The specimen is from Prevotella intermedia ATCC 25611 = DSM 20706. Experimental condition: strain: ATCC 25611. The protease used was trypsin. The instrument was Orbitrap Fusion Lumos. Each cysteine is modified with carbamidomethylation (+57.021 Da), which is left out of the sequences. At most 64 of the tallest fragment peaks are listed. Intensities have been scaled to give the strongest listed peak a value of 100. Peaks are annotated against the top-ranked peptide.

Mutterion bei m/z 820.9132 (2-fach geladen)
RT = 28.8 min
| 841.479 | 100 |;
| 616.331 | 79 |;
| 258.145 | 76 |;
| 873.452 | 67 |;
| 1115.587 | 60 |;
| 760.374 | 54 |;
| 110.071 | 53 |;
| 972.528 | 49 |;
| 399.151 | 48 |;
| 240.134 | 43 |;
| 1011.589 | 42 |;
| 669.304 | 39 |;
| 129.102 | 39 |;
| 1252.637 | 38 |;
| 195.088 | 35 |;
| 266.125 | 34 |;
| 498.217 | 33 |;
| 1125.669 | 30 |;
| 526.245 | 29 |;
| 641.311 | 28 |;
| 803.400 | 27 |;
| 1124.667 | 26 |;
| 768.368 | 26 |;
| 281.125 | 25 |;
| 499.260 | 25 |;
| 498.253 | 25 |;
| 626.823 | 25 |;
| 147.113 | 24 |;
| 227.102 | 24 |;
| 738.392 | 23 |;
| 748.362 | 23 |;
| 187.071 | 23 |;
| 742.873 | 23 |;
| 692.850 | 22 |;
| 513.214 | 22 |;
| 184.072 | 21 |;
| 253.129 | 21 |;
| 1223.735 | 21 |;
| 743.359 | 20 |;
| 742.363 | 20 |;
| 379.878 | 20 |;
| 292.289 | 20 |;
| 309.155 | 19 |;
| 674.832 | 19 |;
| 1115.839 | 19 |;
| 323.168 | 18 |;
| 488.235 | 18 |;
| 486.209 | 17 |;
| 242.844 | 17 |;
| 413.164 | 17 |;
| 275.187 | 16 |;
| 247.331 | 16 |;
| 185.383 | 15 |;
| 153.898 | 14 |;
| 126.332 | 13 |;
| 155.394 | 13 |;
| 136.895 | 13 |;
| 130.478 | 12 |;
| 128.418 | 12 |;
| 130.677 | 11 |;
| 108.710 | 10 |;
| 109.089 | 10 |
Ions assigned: 147.113 y1 +K | 499.260 y4 +SHQ | 760.374 y7 +GGF | 873.452 y8 +I | 972.528 y9 +V | 1115.587 y10 +E(me) | 1252.637 y11 +H | 626.823 y11++ | 742.873 y13++ +TM | 258.145 b3 +GVT | 526.245 b5 +MH | 669.304 b6 +E(me) | 768.368 b7 +V | 498.253 b10++ +IGG | 742.363 y7-H2O | 240.134 b3-H2O | 674.832 b13-H2O++ | 129.102 a2 | 641.311 a6 | 253.129 int HE(me)-CO | 266.125 int HQ | 281.125 int HE(me) | 513.214 int TMHE(me) | 110.071 H immonium
Peptide: GVTMHE(me)VIGGFSHQK (prob. 90%)
PTMs: methylation on E6
Formula: C72H113N21O21S
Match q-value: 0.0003
Neutral mass: 1639.812 Da
Residues the ladder does not order: G1-V2, S12-Q14